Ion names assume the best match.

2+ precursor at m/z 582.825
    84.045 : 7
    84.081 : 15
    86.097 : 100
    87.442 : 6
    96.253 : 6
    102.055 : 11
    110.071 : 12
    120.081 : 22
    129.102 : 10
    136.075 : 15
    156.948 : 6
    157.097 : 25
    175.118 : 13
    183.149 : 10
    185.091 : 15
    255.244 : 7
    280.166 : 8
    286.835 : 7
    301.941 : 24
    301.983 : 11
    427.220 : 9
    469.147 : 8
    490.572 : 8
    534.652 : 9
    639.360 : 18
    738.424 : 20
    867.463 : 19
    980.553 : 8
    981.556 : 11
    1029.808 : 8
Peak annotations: 84.045 is immonium E-H2O | 86.097 is immonium L/I | 102.055 is immonium E | 120.081 is immonium F | 157.097 is a2 | 175.118 is y1 | 185.091 is b2 | 280.166 is b3-H2O | 427.220 is b4 | 639.360 is y5 | 738.424 is y6 | 867.463 is y7 | 980.553 is y8
ID: SPLEVFVAFR (confidence 0.99)
Chemical formula: C56H85N13O14; Matched intensity: 61%; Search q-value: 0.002; Precursor neutral mass: 1163.635 Da; Order taken from the database: S1-P2, F6-F9

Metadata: Species in the dataset: Hordeum vulgare and Rhizopus arrhizus. Brewer's spent grain, a brewing side stream, was fermented in solid state with the edible fungus Rhizopus oryzae to make a protein-rich extract for food use. Proteomics characterised the protein composition of raw and fermented spent grain and of protein extracts made from fermented and non-fermented grain, including different fermentation times. The sample: treatment: solid-state fermentation with Rhizopus oryzae. Enzymatic digestion was performed using trypsin. Which instrument and fragmentation? Q Exactive HF and HCD.